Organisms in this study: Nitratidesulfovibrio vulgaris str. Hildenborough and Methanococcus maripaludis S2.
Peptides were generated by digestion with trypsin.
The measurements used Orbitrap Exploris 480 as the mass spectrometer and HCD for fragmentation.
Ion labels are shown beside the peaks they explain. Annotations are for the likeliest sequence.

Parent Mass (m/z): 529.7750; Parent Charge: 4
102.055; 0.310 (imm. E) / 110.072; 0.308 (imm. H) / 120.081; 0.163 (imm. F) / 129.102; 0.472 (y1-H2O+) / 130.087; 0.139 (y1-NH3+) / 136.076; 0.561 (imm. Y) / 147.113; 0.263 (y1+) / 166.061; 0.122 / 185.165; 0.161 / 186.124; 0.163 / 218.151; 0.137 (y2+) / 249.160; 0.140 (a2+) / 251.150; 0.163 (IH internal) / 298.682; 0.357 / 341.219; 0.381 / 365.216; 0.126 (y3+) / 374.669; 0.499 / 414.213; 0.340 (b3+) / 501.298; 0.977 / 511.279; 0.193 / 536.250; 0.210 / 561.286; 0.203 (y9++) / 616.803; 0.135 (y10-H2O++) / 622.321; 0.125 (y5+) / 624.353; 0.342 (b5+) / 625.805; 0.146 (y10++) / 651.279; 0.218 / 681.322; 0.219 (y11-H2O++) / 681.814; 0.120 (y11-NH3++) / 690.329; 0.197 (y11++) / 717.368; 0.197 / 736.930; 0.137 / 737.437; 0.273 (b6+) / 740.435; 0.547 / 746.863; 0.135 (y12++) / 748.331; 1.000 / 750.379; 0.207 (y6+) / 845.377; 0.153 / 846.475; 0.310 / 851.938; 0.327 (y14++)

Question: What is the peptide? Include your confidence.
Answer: YIHPLLEENEKQQEFAK [confident]

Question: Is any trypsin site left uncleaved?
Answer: Missed sites: 1, after K11.